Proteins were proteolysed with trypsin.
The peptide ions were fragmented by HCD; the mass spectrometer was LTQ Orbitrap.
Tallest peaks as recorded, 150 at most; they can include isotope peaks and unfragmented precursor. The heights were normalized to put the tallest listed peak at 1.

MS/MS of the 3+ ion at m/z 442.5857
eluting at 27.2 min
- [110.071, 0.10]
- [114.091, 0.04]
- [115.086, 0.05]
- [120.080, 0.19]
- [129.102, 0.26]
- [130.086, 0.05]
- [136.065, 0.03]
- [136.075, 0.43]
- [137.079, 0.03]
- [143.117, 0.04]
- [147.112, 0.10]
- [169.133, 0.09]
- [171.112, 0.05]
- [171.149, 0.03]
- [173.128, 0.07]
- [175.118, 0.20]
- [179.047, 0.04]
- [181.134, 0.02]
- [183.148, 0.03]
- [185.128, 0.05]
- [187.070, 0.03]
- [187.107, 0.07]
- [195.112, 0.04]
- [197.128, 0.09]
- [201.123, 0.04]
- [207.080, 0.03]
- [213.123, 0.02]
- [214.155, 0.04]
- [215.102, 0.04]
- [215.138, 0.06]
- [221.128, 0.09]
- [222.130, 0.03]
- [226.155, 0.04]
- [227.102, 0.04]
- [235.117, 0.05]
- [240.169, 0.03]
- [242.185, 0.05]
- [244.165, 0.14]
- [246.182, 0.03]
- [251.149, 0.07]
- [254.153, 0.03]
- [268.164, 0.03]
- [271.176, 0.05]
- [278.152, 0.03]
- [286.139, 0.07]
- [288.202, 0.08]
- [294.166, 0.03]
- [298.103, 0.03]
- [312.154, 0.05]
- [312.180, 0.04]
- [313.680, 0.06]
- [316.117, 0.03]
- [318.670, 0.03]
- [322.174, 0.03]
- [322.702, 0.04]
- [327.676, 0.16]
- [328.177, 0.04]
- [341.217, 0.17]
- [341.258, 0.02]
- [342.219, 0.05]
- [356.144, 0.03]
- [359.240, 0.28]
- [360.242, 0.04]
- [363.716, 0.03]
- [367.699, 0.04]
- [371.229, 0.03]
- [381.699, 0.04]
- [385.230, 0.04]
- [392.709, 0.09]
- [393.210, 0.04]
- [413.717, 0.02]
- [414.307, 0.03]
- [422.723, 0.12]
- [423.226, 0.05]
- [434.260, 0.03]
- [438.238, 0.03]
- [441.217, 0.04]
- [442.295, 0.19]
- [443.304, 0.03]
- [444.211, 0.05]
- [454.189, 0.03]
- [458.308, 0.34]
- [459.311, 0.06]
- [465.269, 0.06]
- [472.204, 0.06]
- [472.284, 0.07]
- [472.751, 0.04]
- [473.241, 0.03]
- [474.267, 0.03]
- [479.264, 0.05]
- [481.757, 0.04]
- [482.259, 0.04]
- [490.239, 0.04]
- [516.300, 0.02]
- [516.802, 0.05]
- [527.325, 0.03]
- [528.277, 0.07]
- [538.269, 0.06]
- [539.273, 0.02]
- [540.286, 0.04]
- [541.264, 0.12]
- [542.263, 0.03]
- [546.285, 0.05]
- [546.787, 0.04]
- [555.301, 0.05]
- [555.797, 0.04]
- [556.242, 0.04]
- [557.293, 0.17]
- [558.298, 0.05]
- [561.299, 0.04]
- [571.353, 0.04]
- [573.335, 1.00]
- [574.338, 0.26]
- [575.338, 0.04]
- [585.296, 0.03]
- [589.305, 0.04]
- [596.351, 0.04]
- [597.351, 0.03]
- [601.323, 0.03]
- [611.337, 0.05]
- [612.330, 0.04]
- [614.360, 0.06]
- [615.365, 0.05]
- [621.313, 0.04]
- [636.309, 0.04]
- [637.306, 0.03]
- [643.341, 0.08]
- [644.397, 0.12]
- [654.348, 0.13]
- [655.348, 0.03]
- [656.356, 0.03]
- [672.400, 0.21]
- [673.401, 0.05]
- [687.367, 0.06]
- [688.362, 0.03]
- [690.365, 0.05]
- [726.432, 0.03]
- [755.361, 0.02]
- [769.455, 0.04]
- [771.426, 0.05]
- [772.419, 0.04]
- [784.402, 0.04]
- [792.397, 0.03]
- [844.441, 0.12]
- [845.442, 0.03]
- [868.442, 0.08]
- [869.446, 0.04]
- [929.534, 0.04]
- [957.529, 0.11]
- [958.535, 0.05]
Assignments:
175.118	y1
288.202	y2
359.240	y3
458.308	y4
573.335	y5
672.400	y6
769.455	y7
385.230	y7(2+)
242.185	b2
371.229	b3
557.293	b5
654.348	b6
327.676	b6(2+)
868.442	b8
271.176	y2-NH3
318.670	b6-H2O(2+)
286.139	DVA internal
312.154	PVD internal
444.211	KEGE internal
482.259	PVDVA internal
328.177	b6(2+) iso1
360.242	y3 iso1
459.311	y4 iso1
558.298	b5 iso1
574.338	y5 iso1
575.338	y5 iso2
655.348	b6 iso1
673.401	y6 iso1
869.446	b8 iso1
Candidate: LKEGEPVDVAIR
Probability: 0.99
Alternatives: none
Molecular formula: C58H100N16O19 | Calculated mass: 1324.7351 Da | Matched intensity: 36% | Cleavages seen: 9 of 11 | Precursor neutral mass: 1324.735 Da